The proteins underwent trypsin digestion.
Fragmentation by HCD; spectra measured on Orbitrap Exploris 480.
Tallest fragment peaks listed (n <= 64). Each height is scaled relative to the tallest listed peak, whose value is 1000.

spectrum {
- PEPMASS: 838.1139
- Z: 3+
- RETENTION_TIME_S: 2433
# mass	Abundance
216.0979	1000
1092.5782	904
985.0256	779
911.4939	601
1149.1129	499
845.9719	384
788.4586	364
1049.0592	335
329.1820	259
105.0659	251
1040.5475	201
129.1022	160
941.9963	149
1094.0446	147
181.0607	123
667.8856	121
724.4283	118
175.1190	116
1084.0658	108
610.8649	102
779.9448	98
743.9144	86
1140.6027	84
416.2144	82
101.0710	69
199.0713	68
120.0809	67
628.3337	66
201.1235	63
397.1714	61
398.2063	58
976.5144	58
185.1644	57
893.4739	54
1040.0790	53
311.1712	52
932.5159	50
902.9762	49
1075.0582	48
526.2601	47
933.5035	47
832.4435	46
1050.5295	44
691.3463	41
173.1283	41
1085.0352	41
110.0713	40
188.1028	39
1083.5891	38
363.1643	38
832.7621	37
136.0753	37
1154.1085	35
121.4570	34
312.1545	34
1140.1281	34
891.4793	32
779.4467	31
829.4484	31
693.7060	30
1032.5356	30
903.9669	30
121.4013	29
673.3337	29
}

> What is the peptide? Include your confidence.
SQLSQFMDQINPLAELTHKRR, 99%

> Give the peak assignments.
immonium Q = 101.0710; immonium H = 110.0713; immonium F = 120.0809; internal LS-CO = 173.1283; y1 = 175.1190; a2 = 188.1028; b2-NH3 = 199.0713; internal LS = 201.1235; b2 = 216.0979; b3-H2O = 311.1712; b3-NH3 = 312.1545; b3 = 329.1820; internal SQF = 363.1643; b4-H2O = 398.2063; b4 = 416.2144; b5-H2O = 526.2601; y10++ = 610.8649; y11++ = 667.8856; b6-H2O = 673.3337; b6 = 691.3463; y12++ = 724.4283; y13-H2O++ = 779.4467; y13-NH3++ = 779.9448; y13++ = 788.4586; y14++ = 845.9719; y15-NH3++ = 902.9762; y15++ = 911.4939; y16-NH3++ = 976.5144; y16++ = 985.0256; y17-NH3++ = 1040.5475; y17++ = 1049.0592; y18-NH3++ = 1084.0658; y18++ = 1092.5782; y19-NH3++ = 1140.6027; y19++ = 1149.1129